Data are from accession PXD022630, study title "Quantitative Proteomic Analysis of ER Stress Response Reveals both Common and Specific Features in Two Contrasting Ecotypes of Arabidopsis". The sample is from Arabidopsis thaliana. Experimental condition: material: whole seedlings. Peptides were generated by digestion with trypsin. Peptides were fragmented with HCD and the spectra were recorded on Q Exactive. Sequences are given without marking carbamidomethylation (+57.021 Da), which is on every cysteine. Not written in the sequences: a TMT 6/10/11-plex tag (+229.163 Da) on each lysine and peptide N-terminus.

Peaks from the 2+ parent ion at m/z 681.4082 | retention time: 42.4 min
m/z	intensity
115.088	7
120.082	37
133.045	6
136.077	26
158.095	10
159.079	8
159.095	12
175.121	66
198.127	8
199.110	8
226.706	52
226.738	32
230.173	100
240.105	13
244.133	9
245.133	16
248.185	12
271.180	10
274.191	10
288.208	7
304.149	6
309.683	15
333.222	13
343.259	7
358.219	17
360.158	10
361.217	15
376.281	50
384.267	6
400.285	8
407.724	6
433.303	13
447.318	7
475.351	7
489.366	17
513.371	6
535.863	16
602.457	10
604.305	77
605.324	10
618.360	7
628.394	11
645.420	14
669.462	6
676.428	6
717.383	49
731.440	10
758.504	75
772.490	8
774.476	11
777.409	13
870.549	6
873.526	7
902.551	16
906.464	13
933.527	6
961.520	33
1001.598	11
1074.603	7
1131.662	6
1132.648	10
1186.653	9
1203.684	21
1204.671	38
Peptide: MQDLPFLLR
Estimated confidence: very strong
Not ruled out: none
PTMs: only the fixed ones
Elemental formula: C60[13C]4H105N14[15N]O15S
Calculated mass: 1360.7740 Da
Precursor error: +20.4 ppm
Matched intensity: 49%
Cleavages seen: 7 of 8
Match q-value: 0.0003
Measured neutral mass: 1360.802 Da
Peak annotations: Imm-F (120.082); y(1)-17 (158.095); y(1) (175.121); intact tag (230.173); y(2)-17 (271.180); y(2) (288.208); a(1) (333.222); internal LPF (358.219); b(1) (361.217); y(3)-17 (384.267); b(3) (604.305); y(5)-17 (628.394); y(5) (645.420); b(4) (717.383); y(6) (758.504); y(7) (873.526); a(6) (933.527); b(6) (961.520); y(8) (1001.598); b(7) (1074.603)